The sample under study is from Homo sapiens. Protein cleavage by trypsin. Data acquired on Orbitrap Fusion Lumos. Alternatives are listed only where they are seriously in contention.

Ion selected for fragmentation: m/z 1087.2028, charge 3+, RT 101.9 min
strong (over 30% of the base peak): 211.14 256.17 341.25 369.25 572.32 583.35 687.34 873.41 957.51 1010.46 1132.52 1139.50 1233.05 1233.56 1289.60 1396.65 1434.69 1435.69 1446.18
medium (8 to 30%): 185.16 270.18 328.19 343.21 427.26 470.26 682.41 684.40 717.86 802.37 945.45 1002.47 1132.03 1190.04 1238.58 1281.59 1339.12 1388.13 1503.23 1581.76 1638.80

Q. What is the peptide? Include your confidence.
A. VGVIVDVLSDTASNHNGFPVVEHADDTQPAR
Match confidence: almost certain, 99%

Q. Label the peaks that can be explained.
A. 256.17 [b3] | 1435.69 [y13 isotope] | 1434.69 [y13] | 1233.56 [y23 2+ isotope] | 572.32 [y5] | 369.25 [b4] | 1010.46 [y9] | 583.35 [b6] | 341.25 [a4] | 1446.18 [y27 2+] | 1289.60 [y24 2+] | 1233.05 [y23 2+] | 1139.50 [y10] | 1396.65 [y26 2+] | 687.34 [y6] | 1132.52 [y21 2+ isotope] | 873.41 [y8] | 1238.58 [y11] | 717.86 [y13 2+] | 1388.13 [y26-NH3 2+] | 270.18 [GVI internal] | 802.37 [y7] | 343.21 [y3] | 328.19 [IVD internal] | 1638.80 [y15] | 427.26 [VIVD internal] | 682.41 [b7] | 1132.03 [y21 2+] | 1581.76 [y14] | 945.45 [y17 2+] | 1002.47 [y18 2+]